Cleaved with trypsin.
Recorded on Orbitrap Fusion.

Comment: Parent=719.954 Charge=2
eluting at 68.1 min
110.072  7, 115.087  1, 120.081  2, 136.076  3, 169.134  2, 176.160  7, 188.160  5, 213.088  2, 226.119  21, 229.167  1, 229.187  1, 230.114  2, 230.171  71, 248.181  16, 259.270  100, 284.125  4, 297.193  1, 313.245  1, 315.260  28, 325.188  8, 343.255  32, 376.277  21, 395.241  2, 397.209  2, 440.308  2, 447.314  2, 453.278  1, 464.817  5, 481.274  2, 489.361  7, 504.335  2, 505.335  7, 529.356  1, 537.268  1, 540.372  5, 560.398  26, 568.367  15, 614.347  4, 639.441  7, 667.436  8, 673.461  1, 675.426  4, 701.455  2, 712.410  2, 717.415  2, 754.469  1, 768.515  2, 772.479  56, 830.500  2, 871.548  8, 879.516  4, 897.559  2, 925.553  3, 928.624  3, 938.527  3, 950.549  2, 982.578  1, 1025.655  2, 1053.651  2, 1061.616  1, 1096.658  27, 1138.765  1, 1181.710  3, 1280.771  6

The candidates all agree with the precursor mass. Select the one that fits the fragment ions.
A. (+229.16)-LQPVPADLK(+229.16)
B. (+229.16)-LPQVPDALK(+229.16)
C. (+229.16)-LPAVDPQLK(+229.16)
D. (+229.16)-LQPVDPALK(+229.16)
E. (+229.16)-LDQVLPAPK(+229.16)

(+229.16)-LPQVPDALK(+229.16) (B). Count of matched b and y ions: 10 for A, 13 for B, 6 for C, 11 for D and 3 for E.

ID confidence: 0.99
Annotation: 213.09 -> internal PD, 226.12 -> internal PQ, 230.17 -> whole tag, 284.13 -> internal PDA, 315.26 -> a(1)+, 325.19 -> internal PQV, 343.26 -> b(1)+, 376.28 -> y(1)+, 397.21 -> internal PDAL, 440.31 -> b(2)+, 489.36 -> y(2)+, 537.27 -> internal PQVPD, 540.37 -> a(3)+, 560.40 -> y(3)+, 568.37 -> b(3)+, 639.44 -> a(4)+, 667.44 -> b(4)+, 675.43 -> y(4)+, 754.47 -> y(5)-H2O+, 772.48 -> y(5)+, 871.55 -> y(6)+, 879.52 -> b(6)+, 950.55 -> b(7)+, 982.58 -> y(7)-NH3+, 1096.66 -> y(8)+